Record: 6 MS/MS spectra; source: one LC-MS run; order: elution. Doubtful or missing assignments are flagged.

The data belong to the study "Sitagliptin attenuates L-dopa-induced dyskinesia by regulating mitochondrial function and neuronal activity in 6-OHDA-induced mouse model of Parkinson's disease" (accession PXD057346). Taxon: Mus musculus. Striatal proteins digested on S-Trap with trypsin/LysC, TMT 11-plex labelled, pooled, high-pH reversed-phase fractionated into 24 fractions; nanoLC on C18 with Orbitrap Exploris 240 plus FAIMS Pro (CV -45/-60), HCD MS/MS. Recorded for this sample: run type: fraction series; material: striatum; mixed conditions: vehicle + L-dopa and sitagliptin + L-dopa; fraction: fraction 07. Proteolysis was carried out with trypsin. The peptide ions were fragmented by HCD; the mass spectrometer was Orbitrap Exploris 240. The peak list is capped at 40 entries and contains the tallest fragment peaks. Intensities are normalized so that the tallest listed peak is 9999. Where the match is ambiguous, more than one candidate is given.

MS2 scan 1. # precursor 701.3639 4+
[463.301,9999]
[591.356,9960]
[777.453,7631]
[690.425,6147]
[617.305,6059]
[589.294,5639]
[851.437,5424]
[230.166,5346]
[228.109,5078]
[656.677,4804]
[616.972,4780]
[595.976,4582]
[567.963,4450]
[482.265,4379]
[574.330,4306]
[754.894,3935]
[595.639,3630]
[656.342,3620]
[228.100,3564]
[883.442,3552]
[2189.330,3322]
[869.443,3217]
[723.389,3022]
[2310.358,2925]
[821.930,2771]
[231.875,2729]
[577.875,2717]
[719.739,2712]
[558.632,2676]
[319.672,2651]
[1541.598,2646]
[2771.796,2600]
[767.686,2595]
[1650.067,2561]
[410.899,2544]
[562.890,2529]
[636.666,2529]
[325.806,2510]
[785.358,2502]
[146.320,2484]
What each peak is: [(463.301, "y2+"), (591.356, "y3+"), (777.453, "y5+"), (690.425, "y4+"), (589.294, "b11+++"), (230.166, "cleaved tag"), (574.330, "y3-NH3+"), (754.894, "b9++"), (883.442, "b11++")]
Rank 1: [+229.1629]-GRM[+15.9949]SMK[+229.1629]EVDEQM[+15.9949]LSVQSK[+229.1629] (80%) / [+229.1629]-GRMSM[+15.9949]K[+229.1629]EVDEQM[+15.9949]LSVQSK[+229.1629] (5%)
These differ only in where the modification sits.

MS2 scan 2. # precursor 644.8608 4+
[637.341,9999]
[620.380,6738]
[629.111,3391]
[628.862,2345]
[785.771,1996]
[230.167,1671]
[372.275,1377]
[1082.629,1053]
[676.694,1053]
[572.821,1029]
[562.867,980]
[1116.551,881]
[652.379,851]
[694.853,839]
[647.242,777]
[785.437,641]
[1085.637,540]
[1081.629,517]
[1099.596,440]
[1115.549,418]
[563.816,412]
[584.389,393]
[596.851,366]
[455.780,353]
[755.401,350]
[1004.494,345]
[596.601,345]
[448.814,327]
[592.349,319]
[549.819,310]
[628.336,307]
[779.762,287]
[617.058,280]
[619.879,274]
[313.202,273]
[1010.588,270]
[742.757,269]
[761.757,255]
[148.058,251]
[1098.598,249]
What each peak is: [(637.341, "y9++"), (629.111, "precursor-CH4SO++++ isotope"), (628.862, "precursor-CH4SO++++"), (230.167, "cleaved tag"), (652.379, "b7++"), (694.853, "y10++"), (647.242, "y6+"), (1004.494, "y7+"), (628.336, "y9-H2O++"), (148.058, "y1+")]
Rank 1: [+229.1629]-M[+15.9949]ILK[+229.1629]IDDIRK[+229.1629]PGESEE (90%)
Molecular formula: C104[13C]12H197N24[15N]3O35S
Calculated mass: 2575.4500 Da
Order not shown by the fragments: M1-D6, I8-R9, P11-E15

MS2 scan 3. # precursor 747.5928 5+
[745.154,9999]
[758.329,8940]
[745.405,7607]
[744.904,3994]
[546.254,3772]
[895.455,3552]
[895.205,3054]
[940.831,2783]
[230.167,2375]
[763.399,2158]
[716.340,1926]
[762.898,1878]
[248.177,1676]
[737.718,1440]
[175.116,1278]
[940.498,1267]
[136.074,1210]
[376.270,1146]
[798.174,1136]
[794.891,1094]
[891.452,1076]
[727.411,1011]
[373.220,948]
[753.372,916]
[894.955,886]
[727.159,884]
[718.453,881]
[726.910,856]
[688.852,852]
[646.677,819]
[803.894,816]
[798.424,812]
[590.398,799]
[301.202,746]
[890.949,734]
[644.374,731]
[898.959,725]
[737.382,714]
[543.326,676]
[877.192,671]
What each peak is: [(758.329, "y7+"), (546.254, "y5+"), (230.167, "cleaved tag"), (763.399, "b9++ isotope"), (762.898, "b9++"), (737.718, "y18+++ isotope"), (175.116, "y1+"), (136.074, "Imm-Y"), (646.677, "b13+++"), (301.202, "b1+"), (644.374, "b4+"), (898.959, "y14++"), (737.382, "y18+++"), (543.326, "b3+")]
Rank 1: [+229.1629]-ALETMNK[+229.1629]YDLSGRPLNIK[+229.1629]EDPDGENAR (90%)
Molecular formula: C152[13C]12H268N41[15N]3O52S
Calculated mass: 3732.9714 Da
Order not shown by the fragments: L2-E3, M5-D9, L10-R13, P14-D20, P21-D22, G23-A26

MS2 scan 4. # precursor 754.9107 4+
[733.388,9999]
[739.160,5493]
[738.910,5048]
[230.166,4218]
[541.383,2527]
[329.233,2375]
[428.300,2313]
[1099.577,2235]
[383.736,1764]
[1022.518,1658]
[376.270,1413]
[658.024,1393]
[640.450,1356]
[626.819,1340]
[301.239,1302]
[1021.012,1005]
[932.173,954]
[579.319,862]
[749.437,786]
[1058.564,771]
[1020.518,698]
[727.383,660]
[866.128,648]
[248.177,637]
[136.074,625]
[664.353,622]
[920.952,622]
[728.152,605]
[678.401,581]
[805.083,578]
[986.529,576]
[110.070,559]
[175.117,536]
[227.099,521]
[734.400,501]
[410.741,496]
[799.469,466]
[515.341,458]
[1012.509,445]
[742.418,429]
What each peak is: [(739.160, "precursor-CH4SO++++ isotope"), (738.910, "precursor-CH4SO++++"), (230.166, "cleaved tag"), (541.383, "b3+"), (329.233, "b1+"), (428.300, "b2+"), (383.736, "y4++"), (376.270, "y1+"), (640.450, "b4+"), (301.239, "a1+"), (579.319, "y7++"), (749.437, "y4-NH3+"), (1058.564, "y6+"), (136.074, "Imm-Y"), (678.401, "y3-NH3+"), (515.341, "y2-NH3+"), (742.418, "int PETGK[+229.1629]")]
Rank 1: [+229.1629]-VVIVDPETGK[+229.1629]EM[+15.9949]SVYEAYRK[+229.1629] (90%)
Molecular formula: C127[13C]12H225N28[15N]3O40S
Calculated mass: 3015.6559 Da
Order not shown by the fragments: D5-S13, Y15-E16, A17-R19

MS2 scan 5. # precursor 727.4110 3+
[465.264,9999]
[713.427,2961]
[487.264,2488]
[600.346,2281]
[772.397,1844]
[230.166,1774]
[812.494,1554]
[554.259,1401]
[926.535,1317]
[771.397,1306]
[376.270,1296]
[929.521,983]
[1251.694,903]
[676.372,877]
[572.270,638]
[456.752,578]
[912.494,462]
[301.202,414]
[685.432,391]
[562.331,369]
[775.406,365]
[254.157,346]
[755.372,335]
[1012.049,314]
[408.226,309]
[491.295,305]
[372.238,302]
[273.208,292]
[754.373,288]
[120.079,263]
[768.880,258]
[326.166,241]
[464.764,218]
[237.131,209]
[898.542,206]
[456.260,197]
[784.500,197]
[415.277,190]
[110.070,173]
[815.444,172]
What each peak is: [(465.264, "y6++"), (713.427, "b5+"), (487.264, "b3+"), (600.346, "b4+"), (230.166, "cleaved tag"), (812.494, "b6+"), (554.259, "int PRNAD"), (926.535, "b7+"), (376.270, "y1+"), (929.521, "y6+"), (1251.694, "b10+"), (676.372, "y4+"), (456.752, "y6-NH3++"), (912.494, "y6-NH3+"), (301.202, "b1+"), (685.432, "a5+"), (562.331, "y3+"), (254.157, "int PR"), (408.226, "y5-NH3++"), (491.295, "y2+"), (372.238, "b2+"), (273.208, "a1+"), (326.166, "int PLD"), (898.542, "a7+"), (456.260, "y6-H2O++"), (784.500, "a6+"), (815.444, "y5-NH3+")]
Rank 1: [+229.1629]-AADLLVNPLDPRNADK[+229.1629] (99%)
Molecular formula: C90[13C]8H164N24[15N]2O29
Calculated mass: 2179.2367 Da
Order not shown by the fragments: P8-D10, P11-R12

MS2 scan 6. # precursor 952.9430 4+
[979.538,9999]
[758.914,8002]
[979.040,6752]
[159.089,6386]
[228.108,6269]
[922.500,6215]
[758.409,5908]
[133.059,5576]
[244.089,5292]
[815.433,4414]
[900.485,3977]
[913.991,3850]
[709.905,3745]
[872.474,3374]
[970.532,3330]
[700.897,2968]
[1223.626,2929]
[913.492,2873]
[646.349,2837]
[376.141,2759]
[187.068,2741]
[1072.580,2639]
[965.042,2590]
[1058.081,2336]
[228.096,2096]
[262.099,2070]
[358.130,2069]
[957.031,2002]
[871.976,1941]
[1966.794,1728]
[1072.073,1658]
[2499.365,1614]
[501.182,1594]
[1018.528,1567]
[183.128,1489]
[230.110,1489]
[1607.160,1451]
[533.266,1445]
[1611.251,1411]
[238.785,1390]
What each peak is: [(979.538, "b15++ isotope"), (758.914, "b11++ isotope"), (979.040, "b15++"), (159.089, "Imm-W"), (922.500, "b14++"), (758.409, "b11++"), (133.059, "y1+"), (244.089, "y2-H2O+"), (815.433, "b12++"), (913.991, "b14-NH3++"), (872.474, "b13++ isotope"), (970.532, "b15-NH3++"), (700.897, "b10++"), (1223.626, "b19++"), (913.492, "b14-H2O++"), (646.349, "b4+"), (376.141, "y4+"), (187.068, "int GE"), (1072.580, "b16++ isotope"), (262.099, "y2+"), (358.130, "y4-H2O+"), (871.976, "b13++"), (1072.073, "b16++"), (1018.528, "b7+"), (230.110, "int TQ"), (533.266, "b3+")]
Rank 1: [+229.1629]-DSTLIMQLLRDNLTLWTSDTQGDEAEAGEGGEN (90%)
Molecular formula: C156[13C]4H255N42[15N]O62S
Calculated mass: 3807.7948 Da
Order not shown by the fragments: D1-T3, I5-Q7, L8-R10, T17-D19, T20-E29